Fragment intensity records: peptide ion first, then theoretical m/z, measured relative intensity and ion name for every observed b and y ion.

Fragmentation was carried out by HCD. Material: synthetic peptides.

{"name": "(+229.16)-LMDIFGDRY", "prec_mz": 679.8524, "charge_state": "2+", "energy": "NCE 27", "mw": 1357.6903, "productMz": [182.081, 338.182, 343.254, 474.295, 510.231, 589.322, 657.299, 702.406, 770.383, 849.474, 885.410, 906.496, 1016.451, 1021.523], "i": [30, 430, 150, 60, 20, 1000, 40, 130, 420, 80, 40, 20, 100, 230], "annotation": ["y1", "y2", "b1", "b2", "y4", "b3", "y5", "b4", "y6", "b5", "y7", "b6", "y8", "b7"]}

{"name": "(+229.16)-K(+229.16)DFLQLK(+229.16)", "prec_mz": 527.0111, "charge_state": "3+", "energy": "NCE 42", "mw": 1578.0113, "productMz": [294.218, 351.731, 376.276, 425.265, 481.807, 489.360, 545.837, 587.428, 602.379, 617.418, 702.455, 730.502, 849.523, 877.571, 962.608, 992.598, 1090.666], "i": [40, 1000, 430, 220, 150, 250, 240, 20, 40, 160, 110, 60, 40, 70, 30, 30, 30], "annotation": ["b1(2+)", "b2(2+)", "y1", "b3(2+)", "b4(2+)", "y2", "b5(2+)", "b1", "b6(2+)", "y3", "b2", "y4", "b3", "y5", "b4", "y6", "b5"]}

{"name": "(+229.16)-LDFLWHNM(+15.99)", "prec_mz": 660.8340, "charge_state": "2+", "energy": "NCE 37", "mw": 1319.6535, "productMz": [166.053, 280.096, 343.254, 417.155, 458.281, 521.290, 578.311, 603.234, 605.350, 718.434, 904.513, 1041.572], "i": [40, 130, 50, 130, 300, 100, 70, 20, 480, 1000, 560, 30], "annotation": ["y1", "y2", "b1", "y3", "b2", "b6(2+)", "b7(2+)", "y4", "b3", "b4", "b5", "b6"]}

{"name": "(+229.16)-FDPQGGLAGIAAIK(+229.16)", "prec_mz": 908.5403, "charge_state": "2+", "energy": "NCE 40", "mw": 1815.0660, "productMz": [376.276, 377.239, 489.360, 492.266, 560.397, 631.434, 717.377, 744.518, 774.398, 801.540, 831.420, 872.577, 944.504, 1015.541, 1042.682, 1072.562, 1099.704, 1185.646, 1256.684, 1324.815, 1327.721], "i": [300, 180, 140, 1000, 150, 150, 60, 40, 40, 90, 120, 70, 90, 60, 20, 120, 50, 30, 40, 70, 20], "annotation": ["y1", "b1", "y2", "b2", "y3", "y4", "b4", "y5", "b5", "y6", "b6", "y7", "b7", "b8", "y9", "b9", "y10", "b10", "b11", "y12", "b12"]}

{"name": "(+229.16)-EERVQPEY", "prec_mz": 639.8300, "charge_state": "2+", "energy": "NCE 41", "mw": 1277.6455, "productMz": [182.081, 311.124, 359.213, 372.216, 408.177, 436.245, 484.772, 488.255, 549.293, 644.357, 743.425, 791.405, 871.484, 920.447], "i": [334, 152, 637, 121, 727, 637, 182, 576, 364, 273, 515, 303, 242, 1000], "annotation": ["y1", "y2", "b1", "b4(2+)", "y3", "b5(2+)", "b6(2+)", "b2", "b7(2+)", "b3", "b4", "y6", "b5", "y7"]}

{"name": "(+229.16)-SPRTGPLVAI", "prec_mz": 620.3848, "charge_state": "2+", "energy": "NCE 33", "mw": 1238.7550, "productMz": [132.102, 203.139, 302.207, 317.202, 364.716, 413.243, 415.292, 469.785, 512.344, 519.319, 554.837, 569.366, 570.356, 671.404, 728.425, 923.567, 938.562, 1037.630, 1108.668], "i": [80, 220, 30, 210, 50, 30, 60, 250, 10, 840, 1000, 10, 30, 20, 20, 140, 70, 90, 30], "annotation": ["y1", "y2", "y3", "b1", "b5(2+)", "b6(2+)", "y4", "b7(2+)", "y5", "b8(2+)", "b9(2+)", "y6", "b3", "b4", "b5", "y9", "b7", "b8", "b9"]}

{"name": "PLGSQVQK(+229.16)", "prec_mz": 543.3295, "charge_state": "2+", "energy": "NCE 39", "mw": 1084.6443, "productMz": [211.144, 268.166, 355.198, 366.234, 376.276, 483.256, 494.803, 504.334, 582.325, 603.403, 731.461, 818.493, 875.515, 988.599], "i": [330, 260, 110, 10, 570, 130, 30, 1000, 50, 660, 210, 180, 740, 90], "annotation": ["b2", "b3", "b4", "y4(2+)", "y1", "b5", "y7(2+)", "y2", "b6", "y3", "y4", "y5", "y6", "y7"]}

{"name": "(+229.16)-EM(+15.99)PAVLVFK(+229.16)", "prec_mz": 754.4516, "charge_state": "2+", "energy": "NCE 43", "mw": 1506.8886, "productMz": [359.213, 376.276, 506.248, 523.344, 622.413, 674.338, 735.497, 773.406, 834.565, 886.491, 905.602, 1002.655], "i": [1000, 470, 80, 430, 210, 40, 150, 30, 50, 20, 20, 80], "annotation": ["b1", "y1", "b2", "y2", "y3", "b4", "y4", "b5", "y5", "b6", "y6", "y7"]}

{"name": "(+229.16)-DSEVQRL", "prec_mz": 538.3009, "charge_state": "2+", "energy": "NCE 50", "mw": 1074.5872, "productMz": [132.102, 288.203, 345.197, 416.262, 432.229, 472.754, 515.330, 561.272, 644.373, 660.340, 731.405, 788.399], "i": [60, 70, 360, 30, 340, 20, 70, 1000, 10, 170, 120, 60], "annotation": ["y1", "y2", "b1", "y3", "b2", "b6(2+)", "y4", "b3", "y5", "b4", "y6", "b5"]}

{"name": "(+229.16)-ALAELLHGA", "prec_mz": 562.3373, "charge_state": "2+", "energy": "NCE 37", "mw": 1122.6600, "productMz": [284.135, 301.207, 397.219, 414.291, 485.328, 489.303, 510.303, 517.813, 614.371, 727.455, 840.539], "i": [630, 90, 30, 110, 140, 90, 10, 60, 850, 1000, 540], "annotation": ["y3", "b1", "y4", "b2", "b3", "b7(2+)", "y5", "b8(2+)", "b4", "b5", "b6"]}

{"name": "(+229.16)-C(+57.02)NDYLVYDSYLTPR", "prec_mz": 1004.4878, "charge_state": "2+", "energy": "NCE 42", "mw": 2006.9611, "productMz": [175.119, 272.172, 373.219, 390.201, 486.303, 504.244, 619.271, 649.367, 736.399, 782.334, 851.426, 895.418, 994.487, 1014.489, 1113.557, 1157.550, 1272.577, 1359.609, 1389.705], "i": [270, 420, 70, 260, 50, 130, 1000, 30, 420, 390, 40, 340, 140, 30, 20, 20, 30, 10, 30], "annotation": ["y1", "y2", "y3", "b1", "y4", "b2", "b3", "y5", "y6", "b4", "y7", "b5", "b6", "y8", "y9", "b7", "b8", "b9", "y11"]}

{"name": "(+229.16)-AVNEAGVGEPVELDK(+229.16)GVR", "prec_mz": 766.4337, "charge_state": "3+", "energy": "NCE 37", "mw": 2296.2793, "productMz": [175.119, 274.187, 301.207, 331.209, 344.737, 400.276, 402.250, 458.793, 514.319, 523.314, 572.848, 621.374, 643.361, 685.896, 688.467, 714.398, 763.941, 771.420, 792.451, 803.494, 827.970, 870.488, 892.491, 916.578, 927.510, 949.513, 984.046, 999.047, 1012.557, 1045.620, 1056.552, 1062.091, 1144.689, 1153.605, 1241.741, 1252.673, 1370.784, 1381.716, 1427.806, 1526.874, 1583.895, 1609.827, 1654.932], "i": [320, 20, 480, 80, 1000, 300, 50, 200, 280, 50, 10, 860, 540, 40, 370, 460, 40, 880, 100, 90, 120, 280, 50, 120, 270, 100, 20, 80, 60, 150, 450, 130, 90, 10, 540, 30, 50, 30, 230, 30, 70, 70, 40], "annotation": ["y1", "y2", "b1", "y3", "y4(2+)", "b2", "y5(2+)", "y6(2+)", "b3", "y7(2+)", "y8(2+)", "y9(2+)", "b4", "y10(2+)", "y4", "b5", "y12(2+)", "b6", "y13(2+)", "y5", "y14(2+)", "b7", "y15(2+)", "y6", "b8", "y16(2+)", "b15(2+)", "y17(2+)", "b16(2+)", "y7", "b9", "b17(2+)", "y8", "b10", "y9", "b11", "y10", "b12", "y11", "y12", "y13", "b14", "y14"]}

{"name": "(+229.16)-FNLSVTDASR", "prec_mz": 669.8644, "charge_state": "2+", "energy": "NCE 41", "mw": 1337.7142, "productMz": [175.119, 262.151, 333.188, 377.239, 448.215, 491.282, 549.263, 604.366, 648.331, 691.398, 735.363, 790.466, 848.447, 891.514, 962.490, 1006.541, 1077.578], "i": [590, 100, 1000, 270, 60, 470, 70, 280, 50, 440, 120, 110, 70, 40, 130, 190, 20], "annotation": ["y1", "y2", "y3", "b1", "y4", "b2", "y5", "b3", "y6", "b4", "y7", "b5", "y8", "b6", "y9", "b7", "b8"]}